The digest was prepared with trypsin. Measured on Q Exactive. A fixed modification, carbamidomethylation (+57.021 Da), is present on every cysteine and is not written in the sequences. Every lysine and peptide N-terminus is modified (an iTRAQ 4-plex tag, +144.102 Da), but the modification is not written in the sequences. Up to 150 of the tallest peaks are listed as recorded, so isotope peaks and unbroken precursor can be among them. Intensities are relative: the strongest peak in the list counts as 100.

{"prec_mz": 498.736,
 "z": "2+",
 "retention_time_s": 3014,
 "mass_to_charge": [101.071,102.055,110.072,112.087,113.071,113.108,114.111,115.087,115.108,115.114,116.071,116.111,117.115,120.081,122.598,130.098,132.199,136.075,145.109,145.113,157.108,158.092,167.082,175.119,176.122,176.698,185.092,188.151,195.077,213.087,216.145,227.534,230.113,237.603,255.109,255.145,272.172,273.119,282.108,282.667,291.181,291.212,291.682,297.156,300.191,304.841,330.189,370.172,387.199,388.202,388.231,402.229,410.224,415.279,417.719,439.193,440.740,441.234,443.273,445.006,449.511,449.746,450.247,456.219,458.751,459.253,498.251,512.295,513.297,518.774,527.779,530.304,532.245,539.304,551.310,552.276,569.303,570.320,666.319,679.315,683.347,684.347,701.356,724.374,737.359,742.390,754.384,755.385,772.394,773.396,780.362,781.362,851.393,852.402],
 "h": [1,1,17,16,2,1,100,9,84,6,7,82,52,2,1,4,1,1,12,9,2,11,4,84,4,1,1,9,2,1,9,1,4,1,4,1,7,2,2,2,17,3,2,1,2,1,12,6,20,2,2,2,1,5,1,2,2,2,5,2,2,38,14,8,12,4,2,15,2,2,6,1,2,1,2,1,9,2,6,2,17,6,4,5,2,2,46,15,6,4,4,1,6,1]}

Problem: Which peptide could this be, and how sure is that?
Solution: {"ANLS[Phospho]PDR": "confident"}

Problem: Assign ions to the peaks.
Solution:
* 175.119 = y1 +R
* 387.199 = y3 +PD
* 216.145 = b1 +A
* 330.189 = b2 +N
* 443.273 = b3 +L
* 157.108 = y1-H2O
* 158.092 = y1-NH3
* 273.119 = y2-NH3
* 370.172 = y3-NH3
* 456.219 = y4-H3PO4
* 569.303 = y5-H3PO4
* 683.347 = y6-H3PO4
* 512.295 = b4-H3PO4
* 724.374 = b6-H3PO4
* 188.151 = a1
* 415.279 = a3
* 449.746 = precursor-H3PO4^2
* 185.092 = int PD-CO
* 213.087 = int PD
* 112.087 = imm. R-NH3
* 145.109 = cleaved tag
* 114.111 = reporter ion
* 115.108 = reporter ion
* 115.114 = reporter ion
* 116.111 = reporter ion
* 117.115 = reporter ion
* 176.122 = y1 13C
* 388.202 = y3 13C
* 450.247 = precursor-H3PO4^2 13C
* 513.297 = b4-H3PO4 13C
* 684.347 = y6-H3PO4 13C

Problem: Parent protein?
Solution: Zinc finger CCCH domain-containing protein 18 (Zc3h18, Q0P678), residues 844 to 850.

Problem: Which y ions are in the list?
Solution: y1 and y3.

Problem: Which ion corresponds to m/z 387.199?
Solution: You are looking at y3 at m/z 387.199, which corresponds to the last 3 residues (PDR), charge 1+.

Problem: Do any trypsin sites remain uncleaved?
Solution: No missed cleavages.